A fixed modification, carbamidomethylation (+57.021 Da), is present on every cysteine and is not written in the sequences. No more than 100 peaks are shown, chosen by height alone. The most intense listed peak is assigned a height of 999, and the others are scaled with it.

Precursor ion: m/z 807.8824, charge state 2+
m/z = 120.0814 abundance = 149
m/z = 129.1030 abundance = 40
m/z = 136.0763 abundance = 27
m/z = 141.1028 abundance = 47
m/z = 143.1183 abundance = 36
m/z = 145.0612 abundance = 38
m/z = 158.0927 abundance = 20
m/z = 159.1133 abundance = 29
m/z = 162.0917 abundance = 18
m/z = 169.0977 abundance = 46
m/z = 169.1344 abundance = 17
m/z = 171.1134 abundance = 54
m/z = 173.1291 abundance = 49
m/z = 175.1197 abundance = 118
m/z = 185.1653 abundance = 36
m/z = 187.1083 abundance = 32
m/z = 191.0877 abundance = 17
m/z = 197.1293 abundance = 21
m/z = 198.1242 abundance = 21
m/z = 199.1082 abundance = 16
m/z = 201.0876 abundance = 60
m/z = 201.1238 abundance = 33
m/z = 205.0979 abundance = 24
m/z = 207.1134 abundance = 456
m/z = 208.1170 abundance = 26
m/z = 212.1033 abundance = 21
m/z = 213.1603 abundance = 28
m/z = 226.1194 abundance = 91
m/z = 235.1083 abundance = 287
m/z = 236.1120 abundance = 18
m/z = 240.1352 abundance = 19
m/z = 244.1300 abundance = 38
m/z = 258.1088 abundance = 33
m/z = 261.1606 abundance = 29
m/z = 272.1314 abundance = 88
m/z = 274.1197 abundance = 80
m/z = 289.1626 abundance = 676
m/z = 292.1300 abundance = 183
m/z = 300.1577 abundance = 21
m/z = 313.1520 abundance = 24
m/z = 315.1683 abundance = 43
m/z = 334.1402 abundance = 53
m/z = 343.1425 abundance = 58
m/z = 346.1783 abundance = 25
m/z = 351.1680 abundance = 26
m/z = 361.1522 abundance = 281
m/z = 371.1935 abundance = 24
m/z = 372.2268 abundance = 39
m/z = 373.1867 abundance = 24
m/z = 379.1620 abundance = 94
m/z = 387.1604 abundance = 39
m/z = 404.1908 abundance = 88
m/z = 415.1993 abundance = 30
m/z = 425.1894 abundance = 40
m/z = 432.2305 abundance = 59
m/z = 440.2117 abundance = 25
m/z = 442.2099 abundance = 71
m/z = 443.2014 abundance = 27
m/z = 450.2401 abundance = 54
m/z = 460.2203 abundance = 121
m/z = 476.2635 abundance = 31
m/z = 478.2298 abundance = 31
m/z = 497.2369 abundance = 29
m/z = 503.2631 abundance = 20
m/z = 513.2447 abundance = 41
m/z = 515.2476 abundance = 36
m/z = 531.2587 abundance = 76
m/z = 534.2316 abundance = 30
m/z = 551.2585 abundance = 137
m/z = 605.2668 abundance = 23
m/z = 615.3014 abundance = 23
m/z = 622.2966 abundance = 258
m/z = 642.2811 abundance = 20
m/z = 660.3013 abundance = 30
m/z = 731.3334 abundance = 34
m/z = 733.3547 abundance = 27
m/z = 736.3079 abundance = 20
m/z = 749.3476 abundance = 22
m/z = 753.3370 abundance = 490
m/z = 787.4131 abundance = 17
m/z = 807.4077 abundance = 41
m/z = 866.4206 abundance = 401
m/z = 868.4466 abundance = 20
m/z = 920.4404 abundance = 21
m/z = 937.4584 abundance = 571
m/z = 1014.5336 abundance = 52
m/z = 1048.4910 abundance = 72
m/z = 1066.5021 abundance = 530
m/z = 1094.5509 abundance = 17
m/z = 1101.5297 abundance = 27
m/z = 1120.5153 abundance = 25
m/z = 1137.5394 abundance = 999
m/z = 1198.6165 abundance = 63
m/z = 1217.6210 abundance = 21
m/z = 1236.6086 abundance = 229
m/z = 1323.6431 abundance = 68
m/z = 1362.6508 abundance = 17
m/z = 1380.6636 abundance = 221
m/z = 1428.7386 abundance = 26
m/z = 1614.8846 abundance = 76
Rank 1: SFGSVAEAIMAFDNR
Reliability: 99%
Mods: none
Elemental formula: C70H107N19O23S
Theoretical neutral mass: 1613.7508 Da
Precursor mass error: -0.3 ppm
Share of listed intensity explained: 82%
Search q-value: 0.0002
Protein match: DNA-directed RNA polymerase subunit beta' (rpoC, A0ABY3Z3N9)
Location: 603-617
Species: Streptomyces rimosus
Peak identities:
ion	m/z
imm. F	120.0814
int VA-CO	143.1183
int GS	145.0612
y1-NH3	158.0927
int SV-CO	159.1133
int SV-H2O	169.0977
int VA	171.1134
y1	175.1197
int SV	187.1083
int AE	201.0876
int FG	205.0979
a2	207.1134
a2+i	208.1170
int GSV-H2O	226.1194
b2	235.1083
b2+i	236.1120
int GSV	244.1300
b3-H2O	274.1197
y2	289.1626
b3	292.1300
int VAE	300.1577
int GSVA	315.1683
int AFD	334.1402
a4	351.1680
b4-H2O	361.1522
int VAEA	371.1935
b4	379.1620
y3-NH3	387.1604
y3	404.1908
b5-H2O	460.2203
b5	478.2298
b6-H2O	531.2587
y4-NH3	534.2316
y4	551.2585
y5-NH3	605.2668
y5	622.2966
b7-H2O	660.3013
b8-H2O	731.3334
y6-NH3	736.3079
b8	749.3476
y6	753.3370
y7	866.4206
y8-NH3	920.4404
y8	937.4584
y9-H2O	1048.4910
y9	1066.5021
y10-NH3	1120.5153
y10	1137.5394
y11	1236.6086
y12	1323.6431
y13-H2O	1362.6508
y13	1380.6636

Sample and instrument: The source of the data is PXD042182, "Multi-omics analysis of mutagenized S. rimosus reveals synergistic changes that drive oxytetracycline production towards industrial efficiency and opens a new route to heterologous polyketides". Taxonomy: Streptomyces rimosus subsp. rimosus. Sample details: material: cells. The protease here was trypsin. The instrument used was Q Exactive HF. Processing: isotope clusters collapsed and converted to charge 1; other peaks left as measured.